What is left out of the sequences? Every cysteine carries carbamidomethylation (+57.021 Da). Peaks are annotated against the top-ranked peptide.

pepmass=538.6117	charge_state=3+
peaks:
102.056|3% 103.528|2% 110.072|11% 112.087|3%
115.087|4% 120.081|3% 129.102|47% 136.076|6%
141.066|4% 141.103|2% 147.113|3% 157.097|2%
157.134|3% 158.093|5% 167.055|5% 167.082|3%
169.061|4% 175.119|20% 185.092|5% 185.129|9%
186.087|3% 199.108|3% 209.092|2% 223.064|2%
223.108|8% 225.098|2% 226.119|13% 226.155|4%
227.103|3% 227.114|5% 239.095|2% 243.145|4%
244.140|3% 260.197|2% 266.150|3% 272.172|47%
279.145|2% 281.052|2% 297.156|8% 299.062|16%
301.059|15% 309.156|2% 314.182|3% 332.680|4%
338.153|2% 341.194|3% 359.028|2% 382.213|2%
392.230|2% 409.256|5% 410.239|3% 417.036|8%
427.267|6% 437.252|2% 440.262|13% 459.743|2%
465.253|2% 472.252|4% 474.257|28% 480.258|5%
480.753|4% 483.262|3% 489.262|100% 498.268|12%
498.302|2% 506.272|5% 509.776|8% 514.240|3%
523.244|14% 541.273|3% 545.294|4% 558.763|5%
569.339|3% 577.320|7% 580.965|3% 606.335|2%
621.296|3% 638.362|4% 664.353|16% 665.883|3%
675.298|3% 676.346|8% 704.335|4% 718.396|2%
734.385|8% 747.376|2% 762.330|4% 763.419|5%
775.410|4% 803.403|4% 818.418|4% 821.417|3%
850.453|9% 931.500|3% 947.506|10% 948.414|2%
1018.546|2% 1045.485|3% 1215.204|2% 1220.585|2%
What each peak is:
* 175.119 = y1 +R
* 272.172 = y2 +P
* 675.298 = y5 +HVS(ph)
* 338.153 = y5²⁺
* 762.330 = y6 +S
* 1045.485 = y9 +PSV
* 523.244 = y9²⁺
* 558.763 = y10²⁺ +A
* 186.087 = b2 +AN
* 314.182 = b3 +K
* 427.267 = b4 +L
* 498.302 = b5 +A
* 569.339 = b6 +A
* 341.194 = y3-H3PO4
* 440.262 = y4-H3PO4
* 577.320 = y5-H3PO4
* 664.353 = y6-H3PO4
* 332.680 = y6-H3PO4²⁺
* 763.419 = y7-H3PO4
* 382.213 = y7-H3PO4²⁺
* 850.453 = y8-H3PO4
* 947.506 = y9-H3PO4
* 474.257 = y9-H3PO4²⁺
* 514.240 = y9-H2O²⁺
* 1018.546 = y10-H3PO4
* 509.776 = y10-H3PO4²⁺
* 545.294 = y11-H3PO4²⁺
* 665.883 = y13-H3PO4²⁺
* 169.061 = b2-NH3
* 297.156 = b3-NH3
* 409.256 = b4-H2O
* 410.239 = b4-NH3
* 158.093 = a2
* 110.072 = H immonium
* 112.087 = R-NH3 immonium
Hits:
1. ANKLAAPSVSHVS(ph)PR [99%]
Mods: phosphorylation on S13 | Chemical formula: C66H113N22O23P | Precursor error: +2.9 ppm | Bond coverage: 9 of 14 | Protein: ATR-interacting protein (ATRIP, Q8WXE1) | Position in protein: 212-226

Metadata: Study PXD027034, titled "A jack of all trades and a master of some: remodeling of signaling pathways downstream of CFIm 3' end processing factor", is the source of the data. Sample origin: Homo sapiens. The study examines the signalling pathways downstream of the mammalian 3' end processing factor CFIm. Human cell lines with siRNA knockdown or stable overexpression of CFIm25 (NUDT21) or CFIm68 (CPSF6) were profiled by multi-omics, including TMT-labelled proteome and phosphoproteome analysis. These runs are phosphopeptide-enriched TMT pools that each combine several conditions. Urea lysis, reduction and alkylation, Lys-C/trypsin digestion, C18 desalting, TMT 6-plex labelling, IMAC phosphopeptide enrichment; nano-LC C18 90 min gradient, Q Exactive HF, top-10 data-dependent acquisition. Conditions of this sample: material: cultured cells (cell line). What were the spectra measured on? Q Exactive HF.